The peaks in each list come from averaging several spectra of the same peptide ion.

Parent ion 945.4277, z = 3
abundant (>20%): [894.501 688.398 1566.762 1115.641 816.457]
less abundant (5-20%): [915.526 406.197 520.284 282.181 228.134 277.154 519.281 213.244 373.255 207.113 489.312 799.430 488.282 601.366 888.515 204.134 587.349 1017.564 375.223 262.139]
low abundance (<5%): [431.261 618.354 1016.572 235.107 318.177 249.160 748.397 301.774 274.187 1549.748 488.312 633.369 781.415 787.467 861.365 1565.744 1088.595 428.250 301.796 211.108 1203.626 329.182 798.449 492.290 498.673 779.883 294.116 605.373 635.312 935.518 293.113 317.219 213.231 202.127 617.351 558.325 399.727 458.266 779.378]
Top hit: H[Phospho]EAWIT[Phospho]LEKAYEDAETVTGVINGK
Match confidence: 0.85
Also possible: H[Phospho]EAWITLEKAY[Phospho]EDAETVTGVINGK (0.10)
The fragments leave the site open.
PTMs: phosphorylation on H1 and phosphorylation on T6; Formula: C119H186N30O46P2; Theoretical neutral mass: 2833.2613 Da; Intensity explained: 24%; Residues whose order the peaks leave open: H1-K9, A10-E12, G19-V20, G23-K24
Fragment ions for the leading candidate:
204.134 y2
318.177 y3
329.182 internal EKA
431.261 y4
587.349 y6
688.398 y7
787.467 y8
888.515 y9
1017.564 y10
1088.595 y11
1203.626 y12
1549.748 y15-NH3
1566.762 y15

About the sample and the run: The sample under study is from Escherichia coli. Method used for fragmentation: HCD.